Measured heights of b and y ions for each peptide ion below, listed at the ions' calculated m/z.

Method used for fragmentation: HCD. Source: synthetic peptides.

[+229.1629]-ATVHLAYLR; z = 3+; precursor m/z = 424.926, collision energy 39
(175.1190, 41) y1
(288.2030, 7) y2
(301.2073, 21) b1
(319.6948, 27) b4++
(376.2368, 6) b5++
(386.7269, 6) y6++
(402.2550, 95) b2
(411.7554, 5) b6++
(451.2664, 16) y3
(501.3234, 100) b3
(522.3035, 60) y4
(635.3875, 39) y5
(638.3823, 9) b4
(772.4464, 4) y6

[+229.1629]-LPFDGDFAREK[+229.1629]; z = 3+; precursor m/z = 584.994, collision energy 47
(331.2133, 2) y3++
(343.2543, 100) b1
(366.7319, 3) y4++
(376.2757, 40) y1
(440.2661, 52) y5++
(505.3183, 35) y2
(526.2903, 28) y7++
(583.8038, 2) y8++
(587.3754, 10) b3
(657.3380, 3) y9++
(661.4194, 2) y3
(702.4024, 11) b4
(705.8644, 15) y10++
(732.4565, 1) y4
(759.4238, 3) b5
(874.4508, 16) b6
(1051.5734, 5) y7
(1166.6003, 3) y8
(1313.6687, 2) y9
(1410.7214, 3) y10

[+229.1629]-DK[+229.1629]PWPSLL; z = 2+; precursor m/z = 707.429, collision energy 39
(132.1019, 3) y1
(245.1860, 13) y2
(345.1971, 57) b1
(429.2708, 27) y4
(493.2972, 100) b4++
(541.8236, 16) b5++
(585.3396, 82) b6++
(615.3501, 4) y5
(641.8817, 13) b7++
(702.4550, 20) b2
(712.4028, 6) y6
(985.5871, 23) b4
(1069.6608, 9) y7

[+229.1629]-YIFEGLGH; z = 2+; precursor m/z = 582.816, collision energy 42
(156.0768, 100) y1
(213.0982, 49) y2
(326.1823, 2) y3
(383.2037, 4) y4
(393.2336, 54) b1
(506.3176, 41) b2
(653.3860, 22) b3
(782.4286, 19) b4
(839.4501, 30) b5
(952.5341, 3) b6
(1009.5556, 3) b7

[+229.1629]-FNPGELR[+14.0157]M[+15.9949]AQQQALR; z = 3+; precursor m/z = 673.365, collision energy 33
(175.1190, 39) y1
(288.2030, 6) y2
(359.2401, 7) y3
(377.2386, 20) b1
(487.2987, 3) y4
(491.2816, 41) b2
(529.3032, 9) b7++
(615.3573, 10) y5
(622.8483, 96) y10++
(638.3395, 13) b9++
(645.3558, 13) b4
(702.3688, 12) b10++
(743.4158, 8) y6
(764.4067, 15) y13++
(766.3981, 7) b11++
(774.3984, 100) b5
(814.4530, 14) y7
(821.4281, 11) y14++
(830.4274, 6) b12++
(865.9459, 15) b13++
(887.4824, 10) b6
(922.4880, 15) b14++
(961.4884, 3) y8

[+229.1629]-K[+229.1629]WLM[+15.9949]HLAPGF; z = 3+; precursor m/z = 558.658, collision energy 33
(166.0863, 7) y1
(223.1077, 8) y2
(294.2177, 1) b1++
(320.1605, 100) y3
(387.2574, 1) b2++
(391.1976, 6) y4
(443.7994, 8) b3++
(517.3171, 23) b4++
(585.8466, 71) b5++
(587.4281, 2) b1
(642.3885, 35) b6++
(677.9071, 35) b7++
(886.5915, 2) b3
(1033.6268, 2) b4

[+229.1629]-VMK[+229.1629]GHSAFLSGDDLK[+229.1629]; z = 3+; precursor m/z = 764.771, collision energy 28
(329.2386, 22) b1
(376.2757, 95) y1
(409.2721, 8) b3++
(437.7829, 9) b4++
(460.2791, 14) b2
(489.3598, 96) y2
(506.3123, 52) b5++
(549.8284, 70) b6++
(585.3469, 81) b7++
(604.3867, 53) y3
(658.8811, 100) b8++
(715.4232, 52) b9++
(719.4137, 11) y4
(758.9391, 9) b10++
(776.4351, 39) y5
(844.9634, 26) b12++
(863.4672, 85) y6
(874.5585, 10) b4
(902.4768, 46) b13++
(917.0172, 7) y13++
(959.0189, 11) b14++
(976.5513, 44) y7
(982.5374, 20) y14++
(1123.6196, 32) y8
(1194.6567, 17) y9
(1281.6888, 21) y10